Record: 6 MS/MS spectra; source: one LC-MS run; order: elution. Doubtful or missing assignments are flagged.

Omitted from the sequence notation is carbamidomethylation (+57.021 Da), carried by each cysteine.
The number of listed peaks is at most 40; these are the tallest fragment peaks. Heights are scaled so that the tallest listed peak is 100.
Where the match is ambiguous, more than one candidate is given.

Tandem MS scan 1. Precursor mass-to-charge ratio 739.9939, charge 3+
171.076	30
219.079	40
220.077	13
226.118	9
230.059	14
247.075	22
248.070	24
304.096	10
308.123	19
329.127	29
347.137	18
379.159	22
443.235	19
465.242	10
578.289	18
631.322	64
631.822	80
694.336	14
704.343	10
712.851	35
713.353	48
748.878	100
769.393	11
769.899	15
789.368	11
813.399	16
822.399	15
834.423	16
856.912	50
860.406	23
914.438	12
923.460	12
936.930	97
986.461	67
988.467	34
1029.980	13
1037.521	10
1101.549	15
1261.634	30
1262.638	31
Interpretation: DMGSCEIYPQ[Deamidated]TIQHNPNGR - 35%; DMGSCEIYPQTIQ[Deamidated]HNPNGR - 30%
Measured neutral mass: 2216.960 Da
Fragment assignments (top candidate):
* 443.235 = y_4
* 694.336 = y_6
* 822.399 = y_7
* 1262.638 = y_11
* 631.822 = y_11++
* 713.353 = y_12++
* 769.899 = y_13++
* 834.423 = y_14++
* 914.438 = y_15++
* 986.461 = y_17++
* 247.075 = b_2
* 304.096 = b_3
* 704.343 = y_12-H2O++
* 219.079 = a_2

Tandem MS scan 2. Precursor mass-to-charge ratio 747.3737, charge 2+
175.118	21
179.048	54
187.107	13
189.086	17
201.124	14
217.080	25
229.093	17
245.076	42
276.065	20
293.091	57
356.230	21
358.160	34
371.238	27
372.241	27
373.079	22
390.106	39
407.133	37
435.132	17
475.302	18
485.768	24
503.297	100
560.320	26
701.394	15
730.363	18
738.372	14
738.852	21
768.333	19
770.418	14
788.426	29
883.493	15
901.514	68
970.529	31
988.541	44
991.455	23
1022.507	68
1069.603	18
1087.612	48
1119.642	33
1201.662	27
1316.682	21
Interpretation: KGVAFPTSISVNNC - 99%
Modified residues: only the fixed ones; Intensity explained: 67%; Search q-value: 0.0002; Organism: Cricetulus griseus; Measured neutral mass: 1492.733 Da; Termini: one end was not made by the enzyme
Fragment assignments:
* 179.048 = y_1
* 293.091 = y_2
* 407.133 = y_3
* 991.455 = y_9
* 356.230 = b_4
* 503.297 = b_5
* 701.394 = b_7
* 788.426 = b_8
* 901.514 = b_9
* 988.541 = b_10
* 1087.612 = b_11
* 1201.662 = b_12
* 276.065 = y_2-NH3
* 390.106 = y_3-NH3
* 770.418 = b_8-H2O
* 883.493 = b_9-H2O
* 970.529 = b_10-H2O
* 485.768 = b_10-H2O++
* 1069.603 = b_11-H2O
* 475.302 = a_5
* 738.372 = p-H2O++
* 738.852 = p-NH3++
* 187.107 = internal SV
* 189.086 = internal TS
* 201.124 = internal SI
* 229.093 = internal NN

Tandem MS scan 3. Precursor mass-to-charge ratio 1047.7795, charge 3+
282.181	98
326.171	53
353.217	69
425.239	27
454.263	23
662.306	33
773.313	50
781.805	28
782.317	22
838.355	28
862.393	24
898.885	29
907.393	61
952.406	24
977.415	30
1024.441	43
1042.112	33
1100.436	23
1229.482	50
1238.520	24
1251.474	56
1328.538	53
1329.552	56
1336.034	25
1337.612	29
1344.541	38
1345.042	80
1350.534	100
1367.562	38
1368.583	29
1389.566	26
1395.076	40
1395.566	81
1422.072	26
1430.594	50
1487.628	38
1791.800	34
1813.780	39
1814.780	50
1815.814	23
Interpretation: APLATGEDDDDEVPDLVENFDEASKNEAN, carrying a sodium ion in place of a proton (+21.982 Da) at an undetermined site - 40%
Measured neutral mass: 3140.317 Da
Fragment assignments:
* 662.306 = y_6
* 862.393 = y_8
* 977.415 = y_9
* 1238.520 = y_11
* 1367.562 = y_12
* 1813.780 = y_16
* 907.393 = y_16++
* 1344.541 = y_24++
* 1395.076 = y_25++
* 1430.594 = y_26++
* 282.181 = b_3
* 353.217 = b_4
* 454.263 = b_5
* 1100.436 = b_11
* 1229.482 = b_12
* 1328.538 = b_13
* 1350.534 = y_12-NH3
* 898.885 = y_16-NH3++
* 1336.034 = y_24-NH3++
* 1422.072 = y_26-NH3++
* 1042.112 = p-NH3+++
* 326.171 = internal EVP
* 1329.552 = b_13 isotope
* 1345.042 = y_24++ isotope
* 1395.566 = y_25++ isotope
* 1814.780 = y_16 isotope

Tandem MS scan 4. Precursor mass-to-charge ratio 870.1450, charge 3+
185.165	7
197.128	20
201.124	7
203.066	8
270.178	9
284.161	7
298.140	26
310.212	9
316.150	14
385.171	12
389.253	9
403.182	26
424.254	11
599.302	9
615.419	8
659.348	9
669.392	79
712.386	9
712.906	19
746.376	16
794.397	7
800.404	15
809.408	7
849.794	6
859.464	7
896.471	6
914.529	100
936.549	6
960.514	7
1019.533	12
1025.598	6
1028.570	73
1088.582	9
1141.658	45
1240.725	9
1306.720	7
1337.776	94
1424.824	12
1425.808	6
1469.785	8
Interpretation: VALDPGTSKDSLSPVLNPSDLILTR - 90%
Modified residues: none; Intensity explained: 75%; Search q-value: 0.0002; Organism: Cricetulus griseus; Measured neutral mass: 2607.413 Da; Termini: one end was not made by the enzyme
Fragment assignments:
* 389.253 = y_3
* 615.419 = y_5
* 914.529 = y_8
* 1028.570 = y_9
* 1141.658 = y_10
* 1240.725 = y_11
* 1337.776 = y_12
* 669.392 = y_12++
* 712.906 = y_13++
* 896.471 = b_18++
* 197.128 = internal PV
* 201.124 = internal SL
* 203.066 = internal DS
* 284.161 = internal SPV
* 298.140 = internal DSL-H2O
* 310.212 = internal PVL
* 316.150 = internal DSL
* 403.182 = internal DSLS
* 424.254 = internal PVLN

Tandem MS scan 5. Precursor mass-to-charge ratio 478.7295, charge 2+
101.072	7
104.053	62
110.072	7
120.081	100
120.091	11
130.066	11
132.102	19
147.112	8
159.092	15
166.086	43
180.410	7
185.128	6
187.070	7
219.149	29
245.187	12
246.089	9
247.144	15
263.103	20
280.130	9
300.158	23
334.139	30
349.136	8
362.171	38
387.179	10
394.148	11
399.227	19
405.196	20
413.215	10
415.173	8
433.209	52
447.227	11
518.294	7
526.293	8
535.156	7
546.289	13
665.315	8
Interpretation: VFDAIMNF - 99%
Modified residues: none; Intensity explained: 71%; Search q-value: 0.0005; Measured neutral mass: 955.444 Da; Termini: one end was not made by the enzyme
Fragment assignments:
* 166.086 = y_1
* 280.130 = y_2
* 247.144 = b_2
* 362.171 = b_3
* 433.209 = b_4
* 546.289 = b_5
* 263.103 = y_2-NH3
* 394.148 = y_3-NH3
* 219.149 = a_2
* 518.294 = a_5
* 185.128 = internal AI
* 187.070 = internal DA
* 246.089 = internal MN
* 300.158 = internal DAI
* 334.139 = internal FDA
* 447.227 = internal FDAI
* 104.053 = imm(M)
* 120.081 = imm(F)

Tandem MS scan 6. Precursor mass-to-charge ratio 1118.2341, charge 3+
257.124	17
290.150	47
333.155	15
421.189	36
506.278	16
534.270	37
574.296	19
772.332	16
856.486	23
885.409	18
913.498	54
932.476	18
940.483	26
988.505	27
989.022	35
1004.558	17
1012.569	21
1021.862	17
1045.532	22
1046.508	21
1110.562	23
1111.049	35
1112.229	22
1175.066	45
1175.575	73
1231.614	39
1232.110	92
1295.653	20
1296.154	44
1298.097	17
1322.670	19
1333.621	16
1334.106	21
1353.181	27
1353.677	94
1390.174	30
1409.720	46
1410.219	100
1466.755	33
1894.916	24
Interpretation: AFAMIIDKLEEDISSSMTN[Deamidated]STAASRPPVTLR - 65%
Measured neutral mass: 3351.680 Da
Fragment assignments:
* 932.476 = y_18++
* 989.022 = y_19++
* 1046.508 = y_20++
* 1111.049 = y_21++
* 1175.575 = y_22++
* 1232.110 = y_23++
* 1296.154 = y_24++
* 1353.677 = y_25++
* 1410.219 = y_26++
* 1466.755 = y_27++
* 1045.532 = y_29+++
* 290.150 = b_3
* 421.189 = b_4
* 534.270 = b_5
* 506.278 = a_5
* 1112.229 = p-H2O+++

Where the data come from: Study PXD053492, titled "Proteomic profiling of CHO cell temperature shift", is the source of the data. The biological material was derived from Cricetulus griseus. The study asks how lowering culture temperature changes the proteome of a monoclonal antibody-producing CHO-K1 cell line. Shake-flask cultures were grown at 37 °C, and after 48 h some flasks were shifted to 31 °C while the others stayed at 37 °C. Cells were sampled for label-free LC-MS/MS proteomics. Sample details: strain: CHO-K1 (monoclonal antibody producing); material: cells; medium: SFM-II; treatment: 37 °C (no shift). Cleaved with trypsin. The instrument was Orbitrap Eclipse, and the fragmentation method was HCD.